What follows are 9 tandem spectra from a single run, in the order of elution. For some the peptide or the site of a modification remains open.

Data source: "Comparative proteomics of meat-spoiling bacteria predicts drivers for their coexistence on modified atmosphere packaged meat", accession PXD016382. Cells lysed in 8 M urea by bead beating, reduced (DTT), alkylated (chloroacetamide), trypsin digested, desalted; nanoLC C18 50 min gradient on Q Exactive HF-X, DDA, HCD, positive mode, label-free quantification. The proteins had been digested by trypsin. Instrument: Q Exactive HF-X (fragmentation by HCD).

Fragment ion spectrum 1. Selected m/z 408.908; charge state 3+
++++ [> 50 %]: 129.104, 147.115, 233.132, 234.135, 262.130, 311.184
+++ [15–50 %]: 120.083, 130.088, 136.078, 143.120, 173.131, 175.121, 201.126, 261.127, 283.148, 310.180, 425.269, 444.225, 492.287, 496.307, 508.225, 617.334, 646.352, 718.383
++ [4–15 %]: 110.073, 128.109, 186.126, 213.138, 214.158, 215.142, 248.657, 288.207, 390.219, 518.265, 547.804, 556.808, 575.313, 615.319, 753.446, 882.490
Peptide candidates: unidentified

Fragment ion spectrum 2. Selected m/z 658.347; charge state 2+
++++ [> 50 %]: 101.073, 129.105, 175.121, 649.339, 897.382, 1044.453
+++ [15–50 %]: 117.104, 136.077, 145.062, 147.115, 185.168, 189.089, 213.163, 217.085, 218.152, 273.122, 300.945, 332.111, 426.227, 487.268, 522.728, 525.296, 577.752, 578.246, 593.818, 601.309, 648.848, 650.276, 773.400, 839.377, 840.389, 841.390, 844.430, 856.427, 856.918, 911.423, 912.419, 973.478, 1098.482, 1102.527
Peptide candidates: no peptide assigned

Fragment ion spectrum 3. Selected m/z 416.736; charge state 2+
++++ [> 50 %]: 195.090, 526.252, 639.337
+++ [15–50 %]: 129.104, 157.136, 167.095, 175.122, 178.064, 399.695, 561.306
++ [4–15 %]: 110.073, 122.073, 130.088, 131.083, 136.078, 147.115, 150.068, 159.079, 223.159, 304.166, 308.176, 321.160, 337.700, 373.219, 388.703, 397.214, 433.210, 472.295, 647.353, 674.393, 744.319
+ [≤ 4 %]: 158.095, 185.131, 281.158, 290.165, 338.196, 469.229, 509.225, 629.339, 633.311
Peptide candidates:
1) SAIEKER | 0.80
Fragment assignments: 131.083 [a2], 158.095 [y1-NH3], 159.079 [b2], 175.122 [y1], 281.158 [y4^2], 304.166 [y2], 337.700 [y5^2], 373.219 [y6^2], 561.306 [y4], 674.393 [y5]

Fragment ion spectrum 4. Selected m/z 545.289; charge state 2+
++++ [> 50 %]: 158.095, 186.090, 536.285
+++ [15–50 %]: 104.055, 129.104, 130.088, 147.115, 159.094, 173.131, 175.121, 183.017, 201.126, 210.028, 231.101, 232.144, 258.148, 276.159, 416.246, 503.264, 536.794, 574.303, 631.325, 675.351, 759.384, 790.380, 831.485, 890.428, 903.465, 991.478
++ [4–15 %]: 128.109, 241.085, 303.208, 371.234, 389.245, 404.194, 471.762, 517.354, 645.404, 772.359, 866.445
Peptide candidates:
1) EEWQKLEK | 0.95
Calculated monoisotopic mass: 1088.5502 Da; Order not shown by the fragments: Q4-K5
Fragment assignments: 129.104 [y1-H2O], 130.088 [y1-NH3], 147.115 [y1], 159.094 [immonium W], 231.101 [a2], 241.085 [b2-H2O], 258.148 [y2-H2O], 276.159 [y2], 371.234 [y3-H2O], 389.245 [y3], 416.246 [y6^2], 471.762 [y7-H2O^2], 536.285 [prec-H2O^2], 645.404 [y5], 831.485 [y6]

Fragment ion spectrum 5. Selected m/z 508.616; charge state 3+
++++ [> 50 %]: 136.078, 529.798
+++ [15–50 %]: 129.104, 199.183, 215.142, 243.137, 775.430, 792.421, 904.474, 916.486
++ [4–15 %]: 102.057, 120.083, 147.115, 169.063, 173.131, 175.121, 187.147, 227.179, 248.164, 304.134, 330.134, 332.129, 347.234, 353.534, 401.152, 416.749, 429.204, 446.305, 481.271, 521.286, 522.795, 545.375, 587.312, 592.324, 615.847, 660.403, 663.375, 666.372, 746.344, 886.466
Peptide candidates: none found

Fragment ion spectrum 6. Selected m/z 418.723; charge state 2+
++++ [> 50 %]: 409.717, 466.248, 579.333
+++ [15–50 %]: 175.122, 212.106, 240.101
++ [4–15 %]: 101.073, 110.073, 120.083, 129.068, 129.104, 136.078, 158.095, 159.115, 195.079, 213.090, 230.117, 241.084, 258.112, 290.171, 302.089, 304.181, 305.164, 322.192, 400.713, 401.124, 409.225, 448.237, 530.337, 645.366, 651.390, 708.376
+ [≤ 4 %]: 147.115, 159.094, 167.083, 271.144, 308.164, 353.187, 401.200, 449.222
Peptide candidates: none found

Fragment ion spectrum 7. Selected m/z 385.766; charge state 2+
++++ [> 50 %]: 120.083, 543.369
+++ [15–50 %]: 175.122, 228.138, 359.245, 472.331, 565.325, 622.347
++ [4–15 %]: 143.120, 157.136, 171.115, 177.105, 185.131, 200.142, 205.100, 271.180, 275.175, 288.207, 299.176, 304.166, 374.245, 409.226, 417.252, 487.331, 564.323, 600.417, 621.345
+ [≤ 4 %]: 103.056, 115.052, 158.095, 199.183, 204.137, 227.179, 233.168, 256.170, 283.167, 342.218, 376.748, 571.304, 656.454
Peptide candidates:
1) GLILVAGK | 0.85
Calculated monoisotopic mass: 769.5062 Da; Order not shown by the fragments: G1-L2, G7-K8
Fragment assignments: 143.120 [a2], 171.115 [b2], 204.137 [y2], 275.175 [y3], 374.245 [y4], 487.331 [y5], 600.417 [y6]

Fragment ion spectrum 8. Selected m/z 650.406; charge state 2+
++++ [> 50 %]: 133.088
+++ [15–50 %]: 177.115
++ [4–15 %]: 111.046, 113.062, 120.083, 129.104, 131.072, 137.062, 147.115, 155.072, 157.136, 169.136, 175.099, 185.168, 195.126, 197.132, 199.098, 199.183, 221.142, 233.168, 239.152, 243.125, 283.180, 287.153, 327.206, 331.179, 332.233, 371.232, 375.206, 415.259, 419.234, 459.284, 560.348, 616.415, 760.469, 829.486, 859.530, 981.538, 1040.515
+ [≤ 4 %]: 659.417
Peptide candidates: no reliable match

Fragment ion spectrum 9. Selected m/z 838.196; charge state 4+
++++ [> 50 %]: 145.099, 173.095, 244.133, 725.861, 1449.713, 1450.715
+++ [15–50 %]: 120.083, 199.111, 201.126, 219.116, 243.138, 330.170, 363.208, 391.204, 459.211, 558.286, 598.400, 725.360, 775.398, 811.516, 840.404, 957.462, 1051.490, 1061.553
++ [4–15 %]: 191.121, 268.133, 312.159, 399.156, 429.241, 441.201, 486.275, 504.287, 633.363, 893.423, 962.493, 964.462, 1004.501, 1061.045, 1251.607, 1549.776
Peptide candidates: not identified